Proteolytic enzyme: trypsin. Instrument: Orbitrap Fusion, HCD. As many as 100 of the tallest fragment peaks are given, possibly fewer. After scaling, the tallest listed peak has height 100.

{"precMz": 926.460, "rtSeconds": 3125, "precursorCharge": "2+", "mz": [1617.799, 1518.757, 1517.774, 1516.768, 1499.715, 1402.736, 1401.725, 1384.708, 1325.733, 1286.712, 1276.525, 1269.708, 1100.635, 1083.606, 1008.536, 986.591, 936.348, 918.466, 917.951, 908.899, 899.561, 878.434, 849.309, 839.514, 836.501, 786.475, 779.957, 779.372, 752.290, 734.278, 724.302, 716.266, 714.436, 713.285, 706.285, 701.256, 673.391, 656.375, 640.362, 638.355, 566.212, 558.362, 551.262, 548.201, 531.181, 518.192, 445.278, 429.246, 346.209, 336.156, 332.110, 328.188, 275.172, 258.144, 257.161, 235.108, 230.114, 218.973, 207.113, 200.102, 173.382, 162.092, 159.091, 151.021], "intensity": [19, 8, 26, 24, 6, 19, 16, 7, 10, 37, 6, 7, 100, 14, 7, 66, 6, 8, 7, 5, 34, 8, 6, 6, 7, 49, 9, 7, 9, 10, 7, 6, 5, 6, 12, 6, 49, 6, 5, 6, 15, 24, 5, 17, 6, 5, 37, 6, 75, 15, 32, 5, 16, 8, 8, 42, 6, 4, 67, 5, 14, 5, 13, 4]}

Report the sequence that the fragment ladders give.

The precursor's neutral mass is 1850.905 Da, given m/z 926.460 and charge 2+.

y ions read from the C-terminal end; the starting point is water plus a proton (19.018):
y2 275.172: +256.154 = a gap that may be K + Q (this step gives no order)
y3 346.209: +71.037 = A
y4 445.278: +99.069 = V
y5 558.362: +113.084 = L/I
y6 673.391: +115.029 = D
y7 786.475: +113.084 = L/I
y8 899.561: +113.086 = L/I
y9 986.591: +87.030 = S
y10 1100.635: +114.044 = N
y11 1286.712: +186.077 = W
y13 1516.768: +230.056 = a mass that would fit D + D
Last y -> MH+ (whole peptide): 335.14 = an unresolved gap

b ladder (N-terminus first), start = proton (1.007):
b2 235.108: +234.101 = a gap that may be A + Y, or F + S, or H + P (this step gives no order)
b3 336.156: +101.048 = T
b5 566.212: +230.056 = a mass that would fit D + D
b6 752.290: +186.078 = W

Reading, N- to C-terminus: [234.101]T[230.056]WNSLLDLVA[256.154] (unresolved stretches are given as masses). Read L as L or I.

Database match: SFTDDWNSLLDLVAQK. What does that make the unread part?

SF weighs 234.100, for the gap of 234.101.
DD weighs 230.054, for the gap of 230.056.
QK weighs 256.154, for the gap of 256.154.
The whole peptide comes to 1850.905 Da, against 1850.905 measured.

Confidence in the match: secure
Peaks accounted for: 1100.635: y10, 346.209: y3, 207.113: a2, 986.591: y9, 786.475: y7, 673.391: y6, 235.108: b2, 445.278: y4, 1286.712: y11, 899.561: y8, 332.110: internal-TDD, 1517.774: y13 isotope, 558.362: y5, 1516.768: y13, 548.201: b5-18, 275.172: y2, 336.156: b3, 566.212: b5, 1083.606: y10-17, 159.091: imm. W, 734.278: b6-18, 752.290: b6, 257.161: y2-18, 258.144: y2-17, 1384.708: y12-17, 917.951: precursor-17^2, 531.181: internal-DDWN, 849.309: b7-17, 936.348: b8-17, 200.102: internal-AQ, 518.192: internal-TDDW, 328.188: internal-DLV